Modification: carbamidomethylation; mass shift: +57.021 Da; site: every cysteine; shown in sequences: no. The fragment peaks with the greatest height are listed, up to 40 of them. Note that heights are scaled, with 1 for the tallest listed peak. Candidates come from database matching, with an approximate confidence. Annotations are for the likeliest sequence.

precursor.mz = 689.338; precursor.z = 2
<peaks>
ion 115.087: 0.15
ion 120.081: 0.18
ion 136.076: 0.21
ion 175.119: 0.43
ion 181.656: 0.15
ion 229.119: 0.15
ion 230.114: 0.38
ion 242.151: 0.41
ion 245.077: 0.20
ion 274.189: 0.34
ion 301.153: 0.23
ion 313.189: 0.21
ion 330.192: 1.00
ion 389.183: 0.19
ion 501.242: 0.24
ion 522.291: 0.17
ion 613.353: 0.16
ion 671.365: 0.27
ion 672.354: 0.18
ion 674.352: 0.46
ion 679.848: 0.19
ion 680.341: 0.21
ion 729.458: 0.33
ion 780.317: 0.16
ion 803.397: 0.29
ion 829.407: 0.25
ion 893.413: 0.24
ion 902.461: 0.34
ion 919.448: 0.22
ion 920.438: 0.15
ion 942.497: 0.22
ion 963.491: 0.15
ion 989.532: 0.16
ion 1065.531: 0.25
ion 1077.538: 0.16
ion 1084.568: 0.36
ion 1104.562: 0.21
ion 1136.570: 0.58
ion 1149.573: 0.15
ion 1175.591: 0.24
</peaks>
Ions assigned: 175.119 y1, 274.189 y2, 1175.591 y11, 1104.562 y10, 680.341 precursor-18^2+, 989.532 y9
Top candidate: MAADEDTVAVTVR (fairly high)
PTMs: none; Backbone bonds with an ion: 5 of 12; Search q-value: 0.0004; Measured neutral mass: 1376.661 Da; Order not shown by the fragments: M1-A2, E5-T11

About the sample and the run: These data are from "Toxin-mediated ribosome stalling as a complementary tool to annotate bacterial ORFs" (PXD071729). Sample from Mycobacterium tuberculosis H37Rv. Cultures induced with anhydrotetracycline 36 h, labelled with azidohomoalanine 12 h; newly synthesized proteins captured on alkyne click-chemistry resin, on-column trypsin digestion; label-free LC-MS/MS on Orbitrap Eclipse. Protein cleavage by trypsin. Instrument = Orbitrap Eclipse.